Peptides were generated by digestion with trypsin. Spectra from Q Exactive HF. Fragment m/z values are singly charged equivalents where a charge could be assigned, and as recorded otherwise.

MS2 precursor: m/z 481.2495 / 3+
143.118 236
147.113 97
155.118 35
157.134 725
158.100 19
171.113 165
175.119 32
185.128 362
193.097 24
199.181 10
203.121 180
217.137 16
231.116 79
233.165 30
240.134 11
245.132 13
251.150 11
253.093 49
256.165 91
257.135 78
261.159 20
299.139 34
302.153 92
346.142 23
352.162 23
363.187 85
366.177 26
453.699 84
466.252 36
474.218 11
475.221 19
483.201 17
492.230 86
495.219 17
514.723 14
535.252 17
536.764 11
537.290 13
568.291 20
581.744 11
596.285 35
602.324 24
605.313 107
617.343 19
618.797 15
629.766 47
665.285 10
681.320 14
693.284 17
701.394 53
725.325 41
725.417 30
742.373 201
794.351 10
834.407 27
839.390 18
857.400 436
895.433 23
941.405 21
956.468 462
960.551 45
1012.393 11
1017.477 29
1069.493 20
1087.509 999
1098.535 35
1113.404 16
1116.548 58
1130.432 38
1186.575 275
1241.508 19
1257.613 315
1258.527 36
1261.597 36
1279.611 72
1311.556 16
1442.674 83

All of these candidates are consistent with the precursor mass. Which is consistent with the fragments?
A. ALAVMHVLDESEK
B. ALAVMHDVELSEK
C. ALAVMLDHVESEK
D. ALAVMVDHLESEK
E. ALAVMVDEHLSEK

D fits best. The counts of b and y ions that match are 9 for A, 9 for B, 9 for C, 12 for D and 10 for E.

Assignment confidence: 0.99
Peaks accounted for:
mz,ion
147.113,y1
363.187,y3
492.230,y4
605.313,y5
742.373,y6
857.400,y7
956.468,y8
1087.509,y9
1186.575,y10
1257.613,y11
185.128,b2
256.165,b3
474.218,y4-H2O
839.390,y7-H2O
1069.493,y9-H2O
535.252,y9-H2O^2
157.134,a2
143.118,internal AV-CO
171.113,internal AV
203.121,internal VM-CO
231.116,internal VM
251.150,internal HL
253.093,internal DH
302.153,internal AVM
346.142,internal MVD
352.162,internal VDH
366.177,internal DHL
483.201,internal MVDH
495.219,internal DHLE